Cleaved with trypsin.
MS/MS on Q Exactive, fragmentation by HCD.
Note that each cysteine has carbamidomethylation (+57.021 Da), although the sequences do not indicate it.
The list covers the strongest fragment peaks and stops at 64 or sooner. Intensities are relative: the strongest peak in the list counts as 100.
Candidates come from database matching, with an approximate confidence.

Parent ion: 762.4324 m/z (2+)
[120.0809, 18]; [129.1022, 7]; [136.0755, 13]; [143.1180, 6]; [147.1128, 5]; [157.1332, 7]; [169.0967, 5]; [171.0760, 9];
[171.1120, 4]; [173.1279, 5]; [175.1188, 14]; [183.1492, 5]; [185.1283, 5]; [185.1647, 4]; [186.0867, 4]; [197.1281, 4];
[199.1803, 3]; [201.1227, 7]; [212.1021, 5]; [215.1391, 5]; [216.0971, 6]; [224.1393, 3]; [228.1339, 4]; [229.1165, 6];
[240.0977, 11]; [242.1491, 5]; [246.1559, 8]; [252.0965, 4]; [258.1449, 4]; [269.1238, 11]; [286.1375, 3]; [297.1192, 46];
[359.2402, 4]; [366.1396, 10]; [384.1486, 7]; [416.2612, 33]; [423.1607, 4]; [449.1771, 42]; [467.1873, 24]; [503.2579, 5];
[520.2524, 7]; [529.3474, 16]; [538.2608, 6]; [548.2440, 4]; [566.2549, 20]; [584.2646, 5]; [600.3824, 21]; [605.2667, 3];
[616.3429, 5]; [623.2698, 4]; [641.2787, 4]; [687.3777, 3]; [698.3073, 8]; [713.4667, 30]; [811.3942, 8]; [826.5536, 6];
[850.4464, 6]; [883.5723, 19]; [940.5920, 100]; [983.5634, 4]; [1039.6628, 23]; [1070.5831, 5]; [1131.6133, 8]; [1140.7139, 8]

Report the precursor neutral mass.
1522.850 Da, where the mass equals 2 times (m/z − 1.00728).

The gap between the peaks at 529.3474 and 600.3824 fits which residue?
The observed gap, 71.0350, agrees with the residue mass of alanine (A), 71.0371.

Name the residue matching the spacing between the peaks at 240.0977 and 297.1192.
Subtraction gives 57.0215, which matches the residue mass of glycine (G) (57.0215).

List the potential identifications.
  [-17.0265]-QGAGSTVGGILAIGLAR [0.99]

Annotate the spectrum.
143.12 = GI-CO internal, 157.13 = LA-CO internal, 171.11 = GI internal, 173.13 = TV-CO internal, 175.12 = y1, 185.13 = LA internal, 186.09 = GAG internal, 201.12 = TV internal, 212.10 = a3, 216.10 = AGS internal, 228.13 = GGI internal, 240.10 = b3, 242.15 = AIG internal, 246.16 = y2, 258.14 = TVG internal, 269.12 = a4, 297.12 = b4, 359.24 = y3, 366.14 = b5-H2O, 384.15 = b5, 416.26 = y4, 467.19 = b6-H2O, 529.35 = y5, 566.25 = b7-H2O, 584.26 = b7, 600.38 = y6, 698.31 = b9, 713.47 = y7, 811.39 = b10, 826.55 = y8, 883.57 = y9, 940.59 = y10, 1039.66 = y11, 1140.71 = y12